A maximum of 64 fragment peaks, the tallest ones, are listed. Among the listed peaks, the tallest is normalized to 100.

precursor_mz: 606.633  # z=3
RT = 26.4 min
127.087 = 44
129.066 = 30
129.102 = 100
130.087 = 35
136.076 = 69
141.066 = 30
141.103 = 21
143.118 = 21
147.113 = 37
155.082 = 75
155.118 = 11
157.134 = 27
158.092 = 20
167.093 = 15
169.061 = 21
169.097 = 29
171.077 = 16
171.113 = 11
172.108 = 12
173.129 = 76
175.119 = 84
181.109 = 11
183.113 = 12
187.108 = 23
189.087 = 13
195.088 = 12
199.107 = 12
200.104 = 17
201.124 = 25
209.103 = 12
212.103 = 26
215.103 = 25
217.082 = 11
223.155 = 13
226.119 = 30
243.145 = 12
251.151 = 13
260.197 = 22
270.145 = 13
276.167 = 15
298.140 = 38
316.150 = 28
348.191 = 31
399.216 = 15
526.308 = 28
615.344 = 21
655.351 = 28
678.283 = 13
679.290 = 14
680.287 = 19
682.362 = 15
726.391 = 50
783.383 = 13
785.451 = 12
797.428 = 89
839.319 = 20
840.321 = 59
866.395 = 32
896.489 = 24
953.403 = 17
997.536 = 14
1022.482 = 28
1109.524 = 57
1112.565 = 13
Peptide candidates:
1. AGAAAGGPGVSGVC(cam)VC(cam)K(cam)SR	40%
2. anything else	60%
Ion assignments: 175.119 is y1; 1109.524 is y9; 866.395 is y6; 129.066 is b2; 1022.482 is y8; 158.092 is y1-NH3; 200.104 is b3; 172.108 is a3

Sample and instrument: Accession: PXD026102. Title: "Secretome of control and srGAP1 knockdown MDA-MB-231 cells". Organism of origin: Homo sapiens. Experimental condition: strain: MDA-MB-231; material: conditioned medium (secretome); health: breast cancer; time: 48 h conditioning. The protease used was trypsin. Note that the instrument was Q Exactive HF.